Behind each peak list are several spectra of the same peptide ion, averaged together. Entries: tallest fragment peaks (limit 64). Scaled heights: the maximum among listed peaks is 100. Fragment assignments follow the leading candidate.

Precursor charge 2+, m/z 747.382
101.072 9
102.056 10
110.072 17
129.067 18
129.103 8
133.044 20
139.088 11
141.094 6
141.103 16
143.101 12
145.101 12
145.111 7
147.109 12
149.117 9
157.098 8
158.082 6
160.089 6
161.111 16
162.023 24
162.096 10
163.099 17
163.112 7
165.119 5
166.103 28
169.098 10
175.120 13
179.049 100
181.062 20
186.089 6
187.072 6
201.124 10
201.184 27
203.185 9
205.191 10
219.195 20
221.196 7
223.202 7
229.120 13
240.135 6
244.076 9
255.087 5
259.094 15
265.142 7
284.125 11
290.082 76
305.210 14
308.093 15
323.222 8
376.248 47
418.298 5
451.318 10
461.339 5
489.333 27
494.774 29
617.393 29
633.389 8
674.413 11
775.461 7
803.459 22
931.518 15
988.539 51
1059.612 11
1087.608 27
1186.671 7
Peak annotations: y1 +C[+57.0215] = 179.049 | y2 +E = 308.093 | b1 +[+304.2054]-A = 376.248 | b2 +L = 489.333 | b3 +Q = 617.393 | b4 +G = 674.413 | b5 +E = 803.459 | b6 +Q = 931.518 | b7 +G = 988.539 | b8 +V = 1087.608 | b9 +V = 1186.671 | y2-H2O = 290.082 | a2 = 461.339 | a5 = 775.461 | a8 = 1059.612 | internal GV-CO = 129.103 | internal GV = 157.098 | internal QG = 186.089 | internal GE = 187.072 | internal VE-CO = 201.124 | internal VE = 229.120 | Q immonium = 101.072 | E immonium = 102.056 | C(cam) immonium = 133.044 | tag ion = 305.210
ID: [+304.2054]-ALQGEQGVVEC[+57.0215] 99%
Modifications: an iTRAQ 8-plex tag on the N-terminus and carbamidomethylation on C11; Formula: C55[13C]7H104N17[15N]O22S; Calculated monoisotopic mass: 1492.7498 Da; Matched intensity: 54%; Bond coverage: 10 of 10; From protein: Malate dehydrogenase (mdh, P61889); Protein's organism: Escherichia coli

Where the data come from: The sample under study is from Escherichia coli. The data were collected using HCD fragmentation.